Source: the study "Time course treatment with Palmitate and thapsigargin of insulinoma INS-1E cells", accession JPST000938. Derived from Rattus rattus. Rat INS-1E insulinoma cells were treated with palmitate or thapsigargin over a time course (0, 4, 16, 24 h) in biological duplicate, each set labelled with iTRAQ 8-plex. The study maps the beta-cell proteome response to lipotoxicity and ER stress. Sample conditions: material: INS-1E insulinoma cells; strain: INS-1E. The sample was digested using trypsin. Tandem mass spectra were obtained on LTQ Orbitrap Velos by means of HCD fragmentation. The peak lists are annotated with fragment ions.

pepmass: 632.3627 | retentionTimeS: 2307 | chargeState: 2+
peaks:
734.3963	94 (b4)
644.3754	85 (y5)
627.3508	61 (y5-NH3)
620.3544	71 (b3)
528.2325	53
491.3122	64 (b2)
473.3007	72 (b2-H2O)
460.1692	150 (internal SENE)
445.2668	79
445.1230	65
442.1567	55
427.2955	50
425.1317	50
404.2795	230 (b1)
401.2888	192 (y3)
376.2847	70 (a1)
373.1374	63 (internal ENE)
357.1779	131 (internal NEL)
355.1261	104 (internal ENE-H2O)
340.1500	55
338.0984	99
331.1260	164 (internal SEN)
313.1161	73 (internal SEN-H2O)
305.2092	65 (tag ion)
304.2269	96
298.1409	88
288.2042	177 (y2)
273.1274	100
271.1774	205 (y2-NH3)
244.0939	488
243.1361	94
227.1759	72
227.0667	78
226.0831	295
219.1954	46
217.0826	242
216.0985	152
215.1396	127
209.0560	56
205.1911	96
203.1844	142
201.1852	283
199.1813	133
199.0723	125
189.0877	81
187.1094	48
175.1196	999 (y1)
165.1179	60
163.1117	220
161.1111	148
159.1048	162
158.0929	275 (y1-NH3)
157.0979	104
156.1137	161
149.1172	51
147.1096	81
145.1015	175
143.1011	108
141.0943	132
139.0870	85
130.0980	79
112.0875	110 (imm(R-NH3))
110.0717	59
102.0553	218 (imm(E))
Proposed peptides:
* (itraq8)-VSENELLR, secure, 99%
Modified residues: an iTRAQ 8-plex tag on the N-terminus | Monoisotopic mass: 1262.7137 Da | Precursor error: -2.3 ppm | Intensity explained: 42%